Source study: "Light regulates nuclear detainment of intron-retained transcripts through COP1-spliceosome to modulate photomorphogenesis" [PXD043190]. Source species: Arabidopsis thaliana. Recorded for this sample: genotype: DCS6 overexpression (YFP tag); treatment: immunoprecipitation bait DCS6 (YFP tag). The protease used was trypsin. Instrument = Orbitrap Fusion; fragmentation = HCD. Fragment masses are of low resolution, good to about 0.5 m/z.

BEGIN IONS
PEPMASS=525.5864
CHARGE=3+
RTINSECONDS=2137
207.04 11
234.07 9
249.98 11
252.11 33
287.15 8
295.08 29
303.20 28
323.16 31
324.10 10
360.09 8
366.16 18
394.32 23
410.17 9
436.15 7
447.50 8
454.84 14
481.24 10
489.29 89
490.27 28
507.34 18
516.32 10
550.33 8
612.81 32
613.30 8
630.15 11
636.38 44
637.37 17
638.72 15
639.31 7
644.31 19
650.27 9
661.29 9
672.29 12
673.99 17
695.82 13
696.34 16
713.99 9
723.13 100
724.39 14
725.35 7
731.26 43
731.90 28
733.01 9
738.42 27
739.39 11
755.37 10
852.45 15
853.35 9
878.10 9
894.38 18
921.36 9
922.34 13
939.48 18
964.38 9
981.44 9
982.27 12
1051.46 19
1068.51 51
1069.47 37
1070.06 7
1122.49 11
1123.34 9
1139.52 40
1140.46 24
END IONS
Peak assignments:
ion	m/z
y2	303.20
y3	489.29
y4	636.38
y7	894.38
y8	981.44
y9	1068.51
y10	1139.52
y11^2	638.72
y13^2	695.82
y14^2	731.26
b5	436.15
b6	507.34
b9	738.42
b10	852.45
b11	939.48
y9-17	1051.46
y10-17	1122.49
y3+i	490.27
y4+i	637.37
b9+i	739.39
b10+i	853.35
y9+i	1069.47
y10-17+i	1123.34
y10+i	1140.46
Interpretation: IAGGHASSGNSFWQR
Confidence in the match: confident, 99%
Also possible: n/a
Chemical formula: C68H99N23O21; Calculated mass: 1573.7386 Da; Share of listed intensity explained: 49%; Bond coverage: 12 of 14; Order not shown by the fragments: Q14-R15